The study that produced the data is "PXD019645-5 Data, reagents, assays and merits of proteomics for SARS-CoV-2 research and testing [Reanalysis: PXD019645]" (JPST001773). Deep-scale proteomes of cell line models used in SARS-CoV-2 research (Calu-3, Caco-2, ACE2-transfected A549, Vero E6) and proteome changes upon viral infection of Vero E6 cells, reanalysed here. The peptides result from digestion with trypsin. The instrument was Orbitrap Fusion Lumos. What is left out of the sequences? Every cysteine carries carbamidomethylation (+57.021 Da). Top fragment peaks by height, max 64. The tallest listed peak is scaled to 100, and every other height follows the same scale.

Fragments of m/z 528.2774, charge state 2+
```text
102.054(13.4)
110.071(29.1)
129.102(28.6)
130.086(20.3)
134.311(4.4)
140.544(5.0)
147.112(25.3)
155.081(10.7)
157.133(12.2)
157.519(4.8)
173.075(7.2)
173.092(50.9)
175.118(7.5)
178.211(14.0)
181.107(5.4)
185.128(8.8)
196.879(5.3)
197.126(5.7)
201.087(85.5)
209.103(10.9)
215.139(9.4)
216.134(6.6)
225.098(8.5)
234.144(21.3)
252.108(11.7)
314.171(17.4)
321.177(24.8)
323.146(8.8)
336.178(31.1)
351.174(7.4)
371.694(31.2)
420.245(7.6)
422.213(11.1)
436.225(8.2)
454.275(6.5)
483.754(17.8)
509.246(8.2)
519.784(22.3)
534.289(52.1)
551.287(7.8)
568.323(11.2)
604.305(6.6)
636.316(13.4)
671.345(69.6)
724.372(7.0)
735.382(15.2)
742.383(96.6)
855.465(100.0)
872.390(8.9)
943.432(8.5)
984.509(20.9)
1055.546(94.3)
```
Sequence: AEIAHNVSSK
Certainty: 99%
Close rivals: n/a
Chemical formula: C44H74N14O16
Error: -0.4 ppm
Cleavages seen: 9 of 9
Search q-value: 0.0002
Neutral mass: 1054.540 Da
Residues the ladder does not order: none
Marked peaks: 102.054 = imm(E), 110.071 = imm(H), 129.102 = y1-H2O, 130.086 = y1-NH3, 147.112 = y1, 157.133 = internal IA-CO, 173.092 = a2, 181.107 = internal AH-CO, 185.128 = internal IA, 201.087 = b2, 209.103 = internal AH, 216.134 = y2-H2O, 234.144 = y2, 252.108 = internal HN, 314.171 = b3, 321.177 = y3, 323.146 = internal AHN, 336.178 = y6++, 371.694 = y7++, 420.245 = y4, 422.213 = internal AHNV, 483.754 = y9-H2O++, 534.289 = y5, 636.316 = b6, 671.345 = y6, 724.372 = y7-H2O, 735.382 = b7, 742.383 = y7, 855.465 = y8, 984.509 = y9, 1055.546 = precursor